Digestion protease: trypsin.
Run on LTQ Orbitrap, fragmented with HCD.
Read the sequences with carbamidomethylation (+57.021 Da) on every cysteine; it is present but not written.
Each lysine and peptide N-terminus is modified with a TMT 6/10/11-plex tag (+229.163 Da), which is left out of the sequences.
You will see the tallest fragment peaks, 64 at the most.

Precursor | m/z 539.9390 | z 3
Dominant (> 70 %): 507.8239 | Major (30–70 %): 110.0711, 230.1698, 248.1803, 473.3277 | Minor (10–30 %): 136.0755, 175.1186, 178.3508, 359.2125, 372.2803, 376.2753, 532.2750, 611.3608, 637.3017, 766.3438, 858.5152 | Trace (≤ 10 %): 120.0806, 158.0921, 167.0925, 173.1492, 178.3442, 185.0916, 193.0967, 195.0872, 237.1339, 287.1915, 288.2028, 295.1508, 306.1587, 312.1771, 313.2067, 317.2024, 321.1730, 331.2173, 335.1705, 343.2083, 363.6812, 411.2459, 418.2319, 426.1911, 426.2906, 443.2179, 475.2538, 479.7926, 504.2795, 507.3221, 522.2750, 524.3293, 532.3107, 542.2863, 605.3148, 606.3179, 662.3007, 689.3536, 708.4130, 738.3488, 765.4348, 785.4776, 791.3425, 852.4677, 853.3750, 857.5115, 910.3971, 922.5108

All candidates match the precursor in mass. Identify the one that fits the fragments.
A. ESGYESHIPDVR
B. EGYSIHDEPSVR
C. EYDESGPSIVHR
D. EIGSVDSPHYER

Option C, EYDESGPSIVHR.

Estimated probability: 99%
Fragment ions: {"immonium H": 110.07, "immonium Y": 136.08, "y1-NH3": 158.09, "y1": 175.12, "tag ion": 230.17, "y2-NH3": 295.15, "y2": 312.18, "a1": 331.22, "b1": 359.21, "y3": 411.25, "b2": 522.28, "y4": 524.33, "y5": 611.36, "b3": 637.30, "y6": 708.41, "a4": 738.35, "y7": 765.43, "b4": 766.34, "y8": 852.47, "b5": 853.38, "b6": 910.40}